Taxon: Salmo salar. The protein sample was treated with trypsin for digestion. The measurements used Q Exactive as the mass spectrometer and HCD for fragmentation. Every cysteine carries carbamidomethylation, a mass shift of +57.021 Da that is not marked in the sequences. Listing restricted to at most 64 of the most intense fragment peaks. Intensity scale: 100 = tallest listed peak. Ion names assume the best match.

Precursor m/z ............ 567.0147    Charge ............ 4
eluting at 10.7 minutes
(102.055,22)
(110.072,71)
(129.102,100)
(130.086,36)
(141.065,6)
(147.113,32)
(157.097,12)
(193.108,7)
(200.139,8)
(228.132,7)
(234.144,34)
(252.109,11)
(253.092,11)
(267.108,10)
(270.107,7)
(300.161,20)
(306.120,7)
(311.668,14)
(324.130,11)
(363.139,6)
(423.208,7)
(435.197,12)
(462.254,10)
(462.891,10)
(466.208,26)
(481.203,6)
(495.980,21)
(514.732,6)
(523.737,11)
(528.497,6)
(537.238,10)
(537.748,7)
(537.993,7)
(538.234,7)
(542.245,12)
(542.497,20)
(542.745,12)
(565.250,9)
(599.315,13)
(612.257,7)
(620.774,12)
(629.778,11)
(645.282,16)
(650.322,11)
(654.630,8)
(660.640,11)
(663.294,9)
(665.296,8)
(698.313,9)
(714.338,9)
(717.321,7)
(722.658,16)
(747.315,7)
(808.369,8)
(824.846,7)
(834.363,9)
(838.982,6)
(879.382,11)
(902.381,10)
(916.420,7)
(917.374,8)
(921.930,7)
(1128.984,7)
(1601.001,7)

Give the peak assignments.
immonium E (102.055), immonium H (110.072), a2 (129.102), y1-NH3 (130.086), y1 (147.113), b2 (157.097), internal-NI-CO (200.139), internal-NI (228.132), y2 (234.144), internal-HN (252.109), internal-DH (253.092), internal-EH (267.108), y5 2+ (300.161), internal-GEH-H2O (306.120), internal-GEH (324.130), y4 (462.254), y12 3+ (462.891), internal-DHEV (481.203), b5 (537.238), y19 4+ (542.245), y19 4+ M+1 (542.497), y19 4+ M+2 (542.745), y10 2+ (565.250), y5 (599.315), y11-H2O 2+ (620.774), y11 2+ (629.778), b6 (650.322), y17 3+ (660.640), y6 (714.338), y19 3+ (722.658), y14 2+ (808.369), b8 (879.382), b16 2+ (902.381), y16 2+ (921.930)

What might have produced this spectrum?
VGEHNINDKEGTEQDHEVSK, confident